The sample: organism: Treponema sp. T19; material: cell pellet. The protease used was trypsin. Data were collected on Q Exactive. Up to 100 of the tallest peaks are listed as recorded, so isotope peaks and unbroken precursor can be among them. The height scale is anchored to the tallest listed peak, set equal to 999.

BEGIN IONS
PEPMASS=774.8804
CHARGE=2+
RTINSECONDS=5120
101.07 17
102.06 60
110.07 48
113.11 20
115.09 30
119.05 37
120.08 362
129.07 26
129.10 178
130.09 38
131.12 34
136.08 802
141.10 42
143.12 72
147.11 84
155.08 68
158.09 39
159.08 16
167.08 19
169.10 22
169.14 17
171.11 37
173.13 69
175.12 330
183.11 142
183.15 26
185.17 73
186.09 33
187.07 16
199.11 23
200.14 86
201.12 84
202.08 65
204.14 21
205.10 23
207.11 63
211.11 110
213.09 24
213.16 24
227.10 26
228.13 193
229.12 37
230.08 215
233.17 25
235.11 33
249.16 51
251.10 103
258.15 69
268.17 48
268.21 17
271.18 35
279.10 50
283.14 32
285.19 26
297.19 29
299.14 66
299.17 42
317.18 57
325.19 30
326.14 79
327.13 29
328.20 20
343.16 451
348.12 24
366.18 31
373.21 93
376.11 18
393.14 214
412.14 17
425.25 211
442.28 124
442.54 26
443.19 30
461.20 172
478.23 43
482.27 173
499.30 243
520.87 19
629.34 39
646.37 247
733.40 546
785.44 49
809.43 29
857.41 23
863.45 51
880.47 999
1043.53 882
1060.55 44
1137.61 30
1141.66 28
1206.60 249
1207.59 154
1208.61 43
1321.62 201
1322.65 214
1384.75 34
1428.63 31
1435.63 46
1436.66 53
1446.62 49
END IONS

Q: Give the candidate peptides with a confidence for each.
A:
#1 INDYYFSFGPGLR [99%]

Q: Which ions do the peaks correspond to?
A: 120.08 [immonium F], 136.08 [immonium Y], 143.12 [GL-CO internal], 155.08 [GP internal], 158.09 [y1-NH3], 171.11 [GL internal], 175.12 [y1], 200.14 [a2], 202.08 [ND-CO internal], 205.10 [FG internal], 207.11 [FS-CO internal], 211.11 [b2-NH3], 228.13 [b2], 230.08 [ND internal], 235.11 [FS internal], 251.10 [DY-CO internal], 268.17 [PGL internal], 271.18 [y2-NH3], 279.10 [DY internal], 299.14 [YY-CO internal], 325.19 [GPGL internal], 326.14 [b3-NH3], 327.13 [YY internal], 328.20 [y3-NH3], 343.16 [b3], 393.14 [NDY internal], 425.25 [y4-NH3], 442.28 [y4], 482.27 [y5-NH3], 499.30 [y5], 629.34 [y6-NH3], 646.37 [y6], 733.40 [y7], 863.45 [y8-NH3], 880.47 [y8], 1043.53 [y9], 1206.60 [y10], 1321.62 [y11]

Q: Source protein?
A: Outer membrane protein assembly factor BamA (TPE_0344, S5ZS06, Treponema pedis), residues 758 to 770.

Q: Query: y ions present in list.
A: y1, y4, y5, y6, y7, y8, y9, y10 and y11.

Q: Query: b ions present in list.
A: b2 and b3.

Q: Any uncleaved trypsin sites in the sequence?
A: Zero.